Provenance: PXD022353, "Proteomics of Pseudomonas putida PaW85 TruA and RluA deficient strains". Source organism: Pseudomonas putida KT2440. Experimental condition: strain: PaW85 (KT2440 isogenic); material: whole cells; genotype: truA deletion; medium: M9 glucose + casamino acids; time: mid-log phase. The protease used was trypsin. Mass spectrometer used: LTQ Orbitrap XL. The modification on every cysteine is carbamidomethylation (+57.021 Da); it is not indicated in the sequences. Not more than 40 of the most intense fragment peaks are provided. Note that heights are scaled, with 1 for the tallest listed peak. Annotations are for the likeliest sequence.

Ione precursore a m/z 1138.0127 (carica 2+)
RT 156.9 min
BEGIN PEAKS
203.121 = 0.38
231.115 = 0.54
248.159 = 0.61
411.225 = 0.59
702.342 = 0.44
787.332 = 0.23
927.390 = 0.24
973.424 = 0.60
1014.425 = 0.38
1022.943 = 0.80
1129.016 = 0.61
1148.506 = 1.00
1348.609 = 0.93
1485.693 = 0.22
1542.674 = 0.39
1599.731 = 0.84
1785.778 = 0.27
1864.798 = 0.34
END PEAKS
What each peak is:
y2 +TK	248.16
y3 +Y	411.23
y5 +YQ	702.34
y9	1148.51
y11 +SI	1348.61
y12 +H	1485.69
y14 +GG	1599.73
y15 +W	1785.78
y16++ +C	973.42
y17++ +V	1022.94
b2 +MV	231.12
b8	927.39
b9 +S	1014.43
b14++	787.33
b16 +YQ	1864.80
a2	203.12
precursor-H2O++	1129.02
Ranked matches: {"MVVCWGGHSISTEEYQYTK": 0.99}
Mods: only the fixed ones
Theoretical neutral mass: 2274.0085 Da
Error: +1.0 ppm
Intensity explained: 96%
Bond coverage: 11 of 18
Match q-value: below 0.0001
Precursor neutral mass: 2274.011 Da
Order not shown by the fragments: M1-V2, S11-E14, Y15-Q16, T18-K19